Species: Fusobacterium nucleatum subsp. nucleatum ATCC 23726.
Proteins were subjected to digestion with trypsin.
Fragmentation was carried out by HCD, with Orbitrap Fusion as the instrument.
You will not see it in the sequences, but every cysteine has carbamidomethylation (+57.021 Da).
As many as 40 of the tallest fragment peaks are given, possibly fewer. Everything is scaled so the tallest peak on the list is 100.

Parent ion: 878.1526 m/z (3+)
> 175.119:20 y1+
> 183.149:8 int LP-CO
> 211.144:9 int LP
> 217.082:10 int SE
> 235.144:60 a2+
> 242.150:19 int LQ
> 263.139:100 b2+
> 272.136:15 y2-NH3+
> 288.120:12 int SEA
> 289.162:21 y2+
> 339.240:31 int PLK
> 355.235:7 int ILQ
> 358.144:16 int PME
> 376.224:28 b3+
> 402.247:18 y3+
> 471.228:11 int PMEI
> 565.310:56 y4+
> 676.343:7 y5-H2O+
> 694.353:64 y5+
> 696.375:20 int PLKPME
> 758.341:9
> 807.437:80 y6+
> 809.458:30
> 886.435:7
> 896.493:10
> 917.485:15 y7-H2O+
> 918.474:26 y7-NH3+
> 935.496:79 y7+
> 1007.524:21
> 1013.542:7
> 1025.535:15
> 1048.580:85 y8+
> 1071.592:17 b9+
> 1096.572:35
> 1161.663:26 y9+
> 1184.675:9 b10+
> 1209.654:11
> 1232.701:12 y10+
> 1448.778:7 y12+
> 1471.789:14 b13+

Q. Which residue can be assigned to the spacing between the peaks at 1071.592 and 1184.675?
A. The separation is 113.083, consistent with leucine or isoleucine (L/I) at residue mass 113.084.

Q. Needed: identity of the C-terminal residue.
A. Arginine [R].

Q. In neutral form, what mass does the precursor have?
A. The m/z less the proton mass (1.00728), all multiplied by 3, is 2631.436 Da.

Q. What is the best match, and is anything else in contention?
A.
  VYLPLKPMEISEAILQLEYLNR | 0.99